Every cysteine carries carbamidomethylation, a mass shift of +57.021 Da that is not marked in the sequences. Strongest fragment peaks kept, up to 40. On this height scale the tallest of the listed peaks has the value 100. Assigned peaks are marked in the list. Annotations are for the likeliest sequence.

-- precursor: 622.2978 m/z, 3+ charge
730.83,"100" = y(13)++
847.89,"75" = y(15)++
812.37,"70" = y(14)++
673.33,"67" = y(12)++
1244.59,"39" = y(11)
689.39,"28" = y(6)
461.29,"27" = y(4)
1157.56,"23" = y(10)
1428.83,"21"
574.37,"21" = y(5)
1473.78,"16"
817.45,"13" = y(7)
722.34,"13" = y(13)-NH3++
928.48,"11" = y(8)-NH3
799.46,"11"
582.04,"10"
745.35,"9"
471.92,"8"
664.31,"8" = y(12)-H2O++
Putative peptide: GLAYDTSD(-h2o)DQQDITRGK (45%); alternatively GLAYDTSDD(-h2o)QQDITRGK (45%)

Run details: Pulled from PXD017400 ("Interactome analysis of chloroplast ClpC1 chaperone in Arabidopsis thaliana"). Taxonomy: Arabidopsis thaliana. Experimental condition: material: rosette leaf, StrepTactin affinity eluate. Enzyme used for proteolysis: trypsin. Recorded on Q Exactive.